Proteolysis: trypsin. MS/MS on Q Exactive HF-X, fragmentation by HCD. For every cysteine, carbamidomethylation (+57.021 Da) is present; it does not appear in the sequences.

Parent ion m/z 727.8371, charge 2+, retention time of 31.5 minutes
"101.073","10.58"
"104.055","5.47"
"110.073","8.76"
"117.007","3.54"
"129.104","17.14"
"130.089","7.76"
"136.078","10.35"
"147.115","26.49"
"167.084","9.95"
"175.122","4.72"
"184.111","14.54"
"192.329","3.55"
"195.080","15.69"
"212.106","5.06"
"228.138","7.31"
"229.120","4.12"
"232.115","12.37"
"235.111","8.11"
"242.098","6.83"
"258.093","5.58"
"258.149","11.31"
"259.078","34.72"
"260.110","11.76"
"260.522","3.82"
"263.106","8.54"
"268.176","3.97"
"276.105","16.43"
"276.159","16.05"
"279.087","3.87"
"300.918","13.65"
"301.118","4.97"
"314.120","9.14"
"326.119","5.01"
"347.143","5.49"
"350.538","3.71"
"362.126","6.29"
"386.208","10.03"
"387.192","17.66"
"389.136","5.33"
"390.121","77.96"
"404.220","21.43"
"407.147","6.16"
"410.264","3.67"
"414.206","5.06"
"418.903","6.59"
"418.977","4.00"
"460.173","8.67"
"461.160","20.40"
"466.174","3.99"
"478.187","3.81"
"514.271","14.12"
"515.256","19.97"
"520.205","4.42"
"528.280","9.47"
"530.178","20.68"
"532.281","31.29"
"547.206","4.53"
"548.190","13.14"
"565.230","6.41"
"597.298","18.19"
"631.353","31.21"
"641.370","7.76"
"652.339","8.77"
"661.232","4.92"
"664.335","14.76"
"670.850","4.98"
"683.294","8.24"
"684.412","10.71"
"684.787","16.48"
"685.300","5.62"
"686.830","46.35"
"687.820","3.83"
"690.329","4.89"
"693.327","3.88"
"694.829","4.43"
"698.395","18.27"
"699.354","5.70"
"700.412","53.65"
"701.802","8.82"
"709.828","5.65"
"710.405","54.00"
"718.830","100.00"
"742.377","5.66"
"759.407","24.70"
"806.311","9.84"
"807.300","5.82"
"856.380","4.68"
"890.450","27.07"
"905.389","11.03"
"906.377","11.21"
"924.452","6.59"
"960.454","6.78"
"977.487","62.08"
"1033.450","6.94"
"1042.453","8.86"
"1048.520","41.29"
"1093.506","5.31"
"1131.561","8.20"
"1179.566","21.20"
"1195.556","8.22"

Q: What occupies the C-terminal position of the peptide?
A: Lysine (K).

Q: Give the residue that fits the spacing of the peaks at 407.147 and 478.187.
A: Here the gap is 71.040, a match for alanine (A) with its residue mass of 71.037.

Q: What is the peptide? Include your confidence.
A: QM(+15.99)MASMQVQQEK
Reliability: 0.98

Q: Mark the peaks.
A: y1 (147.12); y2 (276.16); y3 (404.22); y4 (532.28); y5 (631.35); y6 (759.41); y7 (890.45); y8 (977.49); y9 (1048.52); y10 (1179.57); b2 (276.11); b3 (407.15); b4 (478.19); y1-18 (129.10); y1-17 (130.09); y2-18 (258.15); y3-18 (386.21); y3-17 (387.19); y4-18 (514.27); y4-17 (515.26); y6-17 (742.38); y8-17 (960.45); b2-64 (212.11); b2-18 (258.09); b2-17 (259.08); b3-18 (389.14); b3-17 (390.12); b4-18 (460.17); b4-17 (461.16); b5-18 (547.21); b5-17 (548.19); b7-18 (806.31); b7-17 (807.30); b8-18 (905.39); b9-18 (1033.45); a1 (101.07); parent-18^2 (718.83); int. QV (228.14); int. MQ-28 (232.12); int. MQ (260.11); int. M(+15.99)M (279.09); int. SMQ (347.14); imm(M) (104.06)

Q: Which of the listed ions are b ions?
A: b2, b3 and b4.

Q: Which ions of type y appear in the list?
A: y1, y2, y3, y4, y5, y6, y7, y8, y9 and y10.